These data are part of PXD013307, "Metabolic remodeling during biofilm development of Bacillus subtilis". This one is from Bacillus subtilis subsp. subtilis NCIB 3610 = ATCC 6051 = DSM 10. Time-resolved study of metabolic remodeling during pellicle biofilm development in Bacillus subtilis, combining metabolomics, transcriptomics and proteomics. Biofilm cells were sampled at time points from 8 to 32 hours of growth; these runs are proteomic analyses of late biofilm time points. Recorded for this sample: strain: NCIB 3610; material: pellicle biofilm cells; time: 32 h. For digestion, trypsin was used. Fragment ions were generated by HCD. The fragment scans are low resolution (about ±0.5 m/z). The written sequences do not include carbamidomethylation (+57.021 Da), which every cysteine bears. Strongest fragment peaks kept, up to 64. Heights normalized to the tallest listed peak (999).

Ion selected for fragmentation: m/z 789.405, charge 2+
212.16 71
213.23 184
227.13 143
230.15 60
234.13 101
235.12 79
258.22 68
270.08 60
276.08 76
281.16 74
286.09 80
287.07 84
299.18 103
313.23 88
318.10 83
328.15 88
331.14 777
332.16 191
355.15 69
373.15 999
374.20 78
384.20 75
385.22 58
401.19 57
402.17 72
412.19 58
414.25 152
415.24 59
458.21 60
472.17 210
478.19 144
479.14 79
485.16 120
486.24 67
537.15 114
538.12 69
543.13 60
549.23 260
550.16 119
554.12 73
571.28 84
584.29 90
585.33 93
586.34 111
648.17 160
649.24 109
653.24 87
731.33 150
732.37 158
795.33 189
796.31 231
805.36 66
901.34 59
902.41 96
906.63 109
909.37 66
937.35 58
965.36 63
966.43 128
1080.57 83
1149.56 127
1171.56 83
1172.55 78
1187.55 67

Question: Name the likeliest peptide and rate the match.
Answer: VIDGNNGLFVAM[Oxidation]PSK [very high, 99%]

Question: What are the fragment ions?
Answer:
* 213.23 = b2
* 234.13 = y2
* 313.23 = y3-H2O
* 328.15 = b3
* 331.14 = y3
* 385.22 = b4
* 478.19 = y4
* 549.23 = y5
* 550.16 = y5 isotope
* 585.33 = a6
* 648.17 = y6
* 653.24 = b7-NH3
* 795.33 = y7
* 902.41 = a9
* 965.36 = y9

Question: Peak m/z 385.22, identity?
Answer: Ion: b4. m/z: 385.22. Corresponds to the first 4 residues (VIDG), charge 1+.

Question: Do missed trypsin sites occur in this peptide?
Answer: None were missed.